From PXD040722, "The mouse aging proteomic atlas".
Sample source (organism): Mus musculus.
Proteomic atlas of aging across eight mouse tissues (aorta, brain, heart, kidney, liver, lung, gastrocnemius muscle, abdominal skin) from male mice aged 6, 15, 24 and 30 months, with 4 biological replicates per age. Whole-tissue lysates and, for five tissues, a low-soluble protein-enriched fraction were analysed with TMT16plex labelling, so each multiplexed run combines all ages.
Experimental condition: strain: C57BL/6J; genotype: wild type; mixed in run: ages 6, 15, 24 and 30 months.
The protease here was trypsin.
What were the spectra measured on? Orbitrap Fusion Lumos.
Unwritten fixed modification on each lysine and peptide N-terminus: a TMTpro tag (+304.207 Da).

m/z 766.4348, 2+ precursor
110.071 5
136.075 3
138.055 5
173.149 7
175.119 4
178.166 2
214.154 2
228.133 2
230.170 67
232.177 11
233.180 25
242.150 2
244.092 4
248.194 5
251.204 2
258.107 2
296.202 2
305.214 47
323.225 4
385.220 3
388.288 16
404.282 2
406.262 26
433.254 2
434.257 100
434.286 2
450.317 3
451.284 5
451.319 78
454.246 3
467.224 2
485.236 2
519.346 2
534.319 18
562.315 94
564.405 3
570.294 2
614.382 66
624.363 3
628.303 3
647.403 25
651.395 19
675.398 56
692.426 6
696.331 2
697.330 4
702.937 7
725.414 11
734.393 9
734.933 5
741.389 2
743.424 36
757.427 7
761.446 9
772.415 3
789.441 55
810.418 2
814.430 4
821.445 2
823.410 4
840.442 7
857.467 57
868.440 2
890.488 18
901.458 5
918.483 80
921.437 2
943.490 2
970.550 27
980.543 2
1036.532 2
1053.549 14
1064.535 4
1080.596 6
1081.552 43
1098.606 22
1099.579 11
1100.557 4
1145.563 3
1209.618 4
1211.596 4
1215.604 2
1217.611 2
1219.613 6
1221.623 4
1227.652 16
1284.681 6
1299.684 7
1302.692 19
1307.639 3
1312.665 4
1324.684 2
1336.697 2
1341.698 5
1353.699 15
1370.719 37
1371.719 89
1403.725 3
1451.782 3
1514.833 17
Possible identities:
  EQLNEYK [very high, 99%]
Mods: only the fixed ones; Formula: C56[13C]14H112N12[15N]4O21; Calculated mass: 1530.8539 Da; Precursor error: +0.7 ppm; Share of listed intensity explained: 63%; Bond coverage: 6 of 6; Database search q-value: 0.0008; From protein: Plectin (Plec, Q9QXS1); Position in protein: 917-923; Measured neutral mass: 1530.855 Da; Order taken from the database: none
Ions assigned:
m/z 136.075: imm. Y
m/z 214.154: int(QL-CO)
m/z 228.133: int(LN)
m/z 242.150: int(QL)
m/z 244.092: int(NE)
m/z 305.214: cleaved tag
m/z 406.262: a_1
m/z 434.257: b_1
m/z 451.319: y_1
m/z 485.236: int(QLNE)
m/z 534.319: a_2
m/z 562.315: b_2
m/z 614.382: y_2
m/z 647.403: a_3
m/z 675.398: b_3
m/z 725.414: y_3-H2O
m/z 743.424: y_3
m/z 757.427: precursor-H2O 2+
m/z 761.446: a_4
m/z 772.415: b_4-NH3
m/z 789.441: b_4
m/z 840.442: y_4-NH3
m/z 857.467: y_4
m/z 890.488: a_5
m/z 901.458: b_5-NH3
m/z 918.483: b_5
m/z 970.550: y_5
m/z 1053.549: a_6
m/z 1080.596: y_6-H2O
m/z 1081.552: b_6
m/z 1098.606: y_6